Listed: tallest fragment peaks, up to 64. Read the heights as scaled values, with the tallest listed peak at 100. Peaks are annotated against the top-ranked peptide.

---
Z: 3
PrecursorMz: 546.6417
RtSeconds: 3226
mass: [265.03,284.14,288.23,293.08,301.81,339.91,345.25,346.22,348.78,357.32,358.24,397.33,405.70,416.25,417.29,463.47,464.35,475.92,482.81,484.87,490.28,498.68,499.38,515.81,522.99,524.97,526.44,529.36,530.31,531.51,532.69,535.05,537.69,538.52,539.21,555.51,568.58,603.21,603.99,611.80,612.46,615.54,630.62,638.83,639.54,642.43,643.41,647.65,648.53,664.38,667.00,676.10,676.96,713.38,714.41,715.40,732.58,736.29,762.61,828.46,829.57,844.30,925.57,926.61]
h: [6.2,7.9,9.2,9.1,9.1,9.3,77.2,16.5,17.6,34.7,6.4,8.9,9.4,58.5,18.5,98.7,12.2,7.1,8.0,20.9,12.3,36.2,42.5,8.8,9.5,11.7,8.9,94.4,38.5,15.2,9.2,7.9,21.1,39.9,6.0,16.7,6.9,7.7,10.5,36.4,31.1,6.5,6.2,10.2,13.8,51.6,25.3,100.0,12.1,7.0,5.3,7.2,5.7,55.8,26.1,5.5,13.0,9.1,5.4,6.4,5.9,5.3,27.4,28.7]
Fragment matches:
m/z 288.23: y2
m/z 293.08: b5++
m/z 345.25: y3
m/z 357.32: b6++
m/z 405.70: b7++
m/z 416.25: y4
m/z 417.29: y4 iso1
m/z 463.47: y8++
m/z 498.68: b8++
m/z 529.36: y5
m/z 530.31: y5 iso1
m/z 555.51: b9++
m/z 611.80: b10++
m/z 642.43: y6
m/z 643.41: y6 iso1
m/z 647.65: b11++
m/z 667.00: b12-H2O++
m/z 676.10: b12++
m/z 713.38: b6
m/z 714.41: b6 iso1
m/z 732.58: b13++ or y13-H2O++
m/z 828.46: y7
m/z 925.57: y8
Proposed sequence: RQGENQPWLIAGIR
Certainty: secure
Alternative assignments: none
Theoretical neutral mass: 1636.8798 Da
Error: +14.3 ppm
Intensity explained: 63%
Neutral mass: 1636.903 Da
Residues the ladder does not order: R1-N5, I13-R14

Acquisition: Protein digestion was performed with trypsin. MS2 spectra: CID, acquired on Orbitrap Fusion. Fragment tolerance: 0.5 m/z.